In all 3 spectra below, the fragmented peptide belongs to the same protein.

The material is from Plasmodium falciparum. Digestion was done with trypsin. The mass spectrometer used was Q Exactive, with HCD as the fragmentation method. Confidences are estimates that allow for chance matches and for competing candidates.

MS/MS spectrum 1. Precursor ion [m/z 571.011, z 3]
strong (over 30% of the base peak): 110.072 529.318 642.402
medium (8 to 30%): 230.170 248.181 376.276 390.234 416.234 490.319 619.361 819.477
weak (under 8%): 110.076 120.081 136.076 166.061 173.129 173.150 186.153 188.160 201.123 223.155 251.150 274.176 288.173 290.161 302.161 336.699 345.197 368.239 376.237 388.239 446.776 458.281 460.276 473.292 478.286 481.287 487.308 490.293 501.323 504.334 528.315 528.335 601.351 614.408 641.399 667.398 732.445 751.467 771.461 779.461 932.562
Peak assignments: 376.276 -> y(1) +K[TMT6plex]; 490.319 -> y(2) +N; 619.361 -> y(3) +E; 732.445 -> y(4) +L; 819.477 -> y(5) +S; 932.562 -> y(6) +L; 345.197 -> b(1) +[TMT6plex]-D; 416.234 -> b(2) +A; 529.318 -> b(3) +I; 642.402 -> b(4) +L; 779.461 -> b(5) +H; 390.234 -> b(5)++; 446.776 -> b(6)++ +L; 490.293 -> b(7)++ +S; 473.292 -> y(2)-NH3; 601.351 -> y(3)-H2O; 481.287 -> b(7)-H2O++; 388.239 -> a(2); 501.323 -> a(3); 614.408 -> a(4); 751.467 -> a(5); 173.129 -> LS-CO internal; 201.123 -> LS internal; 223.155 -> LH-CO internal; 251.150 -> LH internal; 110.072 -> imm H; 230.170 -> tag ion
Possible identities:
  [TMT6plex]-DAILHLSLENK[TMT6plex] (high)

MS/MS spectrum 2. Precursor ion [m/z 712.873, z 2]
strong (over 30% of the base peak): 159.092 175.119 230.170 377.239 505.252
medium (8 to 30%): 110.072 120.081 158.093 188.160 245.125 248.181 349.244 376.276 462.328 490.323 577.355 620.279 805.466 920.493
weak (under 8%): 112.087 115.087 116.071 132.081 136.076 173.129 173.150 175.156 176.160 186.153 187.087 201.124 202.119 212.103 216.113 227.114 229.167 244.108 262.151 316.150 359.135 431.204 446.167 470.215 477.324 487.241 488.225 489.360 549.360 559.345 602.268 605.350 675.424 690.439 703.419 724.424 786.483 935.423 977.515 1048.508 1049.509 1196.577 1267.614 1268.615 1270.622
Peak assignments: 175.119 -> y(1) +R; 262.151 -> y(2) +S; 505.252 -> y(4) +GW; 620.279 -> y(5) +D; 935.423 -> y(8) +SLD; 1048.508 -> y(9) +I; 377.239 -> b(1) +[TMT6plex]-F; 490.323 -> b(2) +I; 577.355 -> b(3) +S; 690.439 -> b(4) +L; 805.466 -> b(5) +D; 920.493 -> b(6) +D; 977.515 -> b(7) +G; 158.093 -> y(1)-NH3; 245.125 -> y(2)-NH3; 431.204 -> y(3)-NH3; 487.241 -> y(4)-H2O; 488.225 -> y(4)-NH3; 602.268 -> y(5)-H2O; 559.345 -> b(3)-H2O; 349.244 -> a(1); 462.328 -> a(2); 549.360 -> a(3); 173.129 -> IS-CO internal; 201.124 -> IS internal; 216.113 -> GW-CO internal; 244.108 -> GW internal; 316.150 -> SLD internal; 359.135 -> DGW internal; 446.167 -> DGWS internal; 112.087 -> imm R-NH3; 120.081 -> imm F; 159.092 -> imm W; 230.170 -> tag ion
Possible identities:
  [TMT6plex]-FISLDDGWSR (high)

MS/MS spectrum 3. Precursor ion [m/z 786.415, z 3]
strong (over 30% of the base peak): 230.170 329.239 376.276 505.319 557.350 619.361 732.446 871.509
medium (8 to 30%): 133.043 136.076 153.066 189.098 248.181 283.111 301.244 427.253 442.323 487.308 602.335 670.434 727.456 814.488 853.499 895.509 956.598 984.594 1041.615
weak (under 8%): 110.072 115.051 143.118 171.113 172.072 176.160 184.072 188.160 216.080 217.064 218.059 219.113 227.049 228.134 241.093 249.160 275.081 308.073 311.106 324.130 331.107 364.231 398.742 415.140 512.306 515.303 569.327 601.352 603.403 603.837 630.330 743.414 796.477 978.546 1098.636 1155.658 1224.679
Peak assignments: 376.276 -> y(1) +K[TMT6plex]; 505.319 -> y(2) +E; 619.361 -> y(3) +N; 732.446 -> y(4) +I; 895.509 -> y(5) +Y; 329.239 -> b(1) +[TMT6plex]-V; 442.323 -> b(2) +L; 557.350 -> b(3) +D; 670.434 -> b(4) +I; 727.456 -> b(5) +G; 814.488 -> b(6) +S; 871.509 -> b(7) +G; 984.594 -> b(8) +L; 1041.615 -> b(9) +G; 1098.636 -> b(10) +G; 1155.658 -> b(11) +G; 487.308 -> y(2)-H2O; 601.352 -> y(3)-H2O; 602.335 -> y(3)-NH3; 978.546 -> y(6)-CH4SO; 796.477 -> b(6)-H2O; 853.499 -> b(7)-H2O; 301.244 -> a(1); 956.598 -> a(8); 115.051 -> GG internal; 143.118 -> IG-CO internal; 171.113 -> IG internal; 172.072 -> GGG internal; 218.059 -> GC[Carbamidomethyl] internal; 228.134 -> IN internal; 275.081 -> GGC[Carbamidomethyl] internal; 283.111 -> M[Oxidation]Y-CO internal; 308.073 -> C[Carbamidomethyl]M[Oxidation] internal; 311.106 -> M[Oxidation]Y internal; 133.043 -> imm C(cam); 136.076 -> imm Y; 230.170 -> tag ion
Possible identities:
  [TMT6plex]-VLDIGSGLGGGC[Carbamidomethyl]M[Oxidation]YINEK[TMT6plex] (high)

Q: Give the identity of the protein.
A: Phosphoethanolamine N-methyltransferase (PMT, Q8IDQ9).

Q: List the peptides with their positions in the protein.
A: VLDIGSGLGGGCMYINEK (59-76), DAILHLSLENK (128-138), FISLDDGWSR (237-246).

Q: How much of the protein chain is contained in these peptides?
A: The protein has 266 residues and they cover 39 of them (15%).